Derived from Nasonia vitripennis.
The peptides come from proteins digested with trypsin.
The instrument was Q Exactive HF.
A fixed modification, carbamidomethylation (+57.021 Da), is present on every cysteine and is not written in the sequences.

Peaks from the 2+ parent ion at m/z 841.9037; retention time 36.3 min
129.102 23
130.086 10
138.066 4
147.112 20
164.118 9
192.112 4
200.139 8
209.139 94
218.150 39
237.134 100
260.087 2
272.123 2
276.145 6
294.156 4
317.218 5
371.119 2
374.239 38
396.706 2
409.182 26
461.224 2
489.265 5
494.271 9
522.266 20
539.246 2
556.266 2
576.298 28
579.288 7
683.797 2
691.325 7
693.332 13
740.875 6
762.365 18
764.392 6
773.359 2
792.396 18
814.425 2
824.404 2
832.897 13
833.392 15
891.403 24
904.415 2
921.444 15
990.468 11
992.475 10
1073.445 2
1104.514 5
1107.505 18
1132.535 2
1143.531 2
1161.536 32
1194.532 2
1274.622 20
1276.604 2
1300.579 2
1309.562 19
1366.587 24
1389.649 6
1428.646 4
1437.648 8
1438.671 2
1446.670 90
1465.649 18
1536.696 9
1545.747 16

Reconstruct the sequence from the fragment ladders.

Precursor at m/z 841.9037 and 2+, hence neutral mass 1681.793 Da.

y series | from C-terminus | start H2O + H+ (19.018):
y1 147.112: +128.094 = K
y2 218.150: +71.038 = A
y3 317.218: +99.068 = V
y4 374.239: +57.021 = G
y5 489.265: +115.026 = D
y6 576.298: +87.033 = S
y7 691.325: +115.027 = D
y8 762.365: +71.040 = A
y9 891.403: +129.038 = E
y10 990.468: +99.065 = V
y11 1104.514: +114.046 = N
y12 1161.536: +57.022 = G
y13 1274.622: +113.086 = L/I
y14 1389.649: +115.027 = D
y15 1446.670: +57.021 = G
y16 1545.747: +99.077 = V
Between the last y ion and the whole peptide (MH+): 137.05 = H

Here is the b series, read from the N-terminus and starting from a proton (1.007):
b2 237.134: +236.127 = perhaps H + V (order unknown)
b3 294.156: +57.022 = G
b4 409.182: +115.026 = D
b5 522.266: +113.084 = L/I
b6 579.288: +57.022 = G
b7 693.332: +114.044 = N
b8 792.396: +99.064 = V
b9 921.444: +129.048 = E
b10 992.475: +71.031 = A
b11 1107.505: +115.030 = D
b12 1194.532: +87.027 = S
b13 1309.562: +115.030 = D
b14 1366.587: +57.025 = G
b15 1465.649: +99.062 = V
b16 1536.696: +71.047 = A
What remains between the final b ion and the whole peptide (MH+, less water)? 128.09 = K

The peptide that matches is HVGDLGNVEADSDGVAK, with a calculated mass of 1681.791 Da. The mass differences alone cannot distinguish L from I.

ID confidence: 0.99
Fragment assignments:
129.102	y1-H2O
130.086	y1-NH3
147.112	y1
200.139	y2-H2O
209.139	a2
218.150	y2
237.134	b2
260.087	int. SDG
272.123	int. VGD
276.145	b3-H2O
294.156	b3
317.218	y3
374.239	y4
396.706	b8++
409.182	b4
461.224	b9++
489.265	y5
494.271	a5
522.266	b5
576.298	y6
579.288	b6
683.797	b14++
691.325	y7
693.332	b7
762.365	y8
792.396	b8
832.897	precursor-H2O++
833.392	precursor-NH3++
891.403	y9
904.415	b9-NH3
921.444	b9
990.468	y10
992.475	b10
1104.514	y11
1107.505	b11
1143.531	y12-H2O
1161.536	y12
1194.532	b12
1274.622	y13
1309.562	b13
1366.587	b14
1389.649	y14
1428.646	y15-H2O
1446.670	y15
1465.649	b15
1536.696	b16
1545.747	y16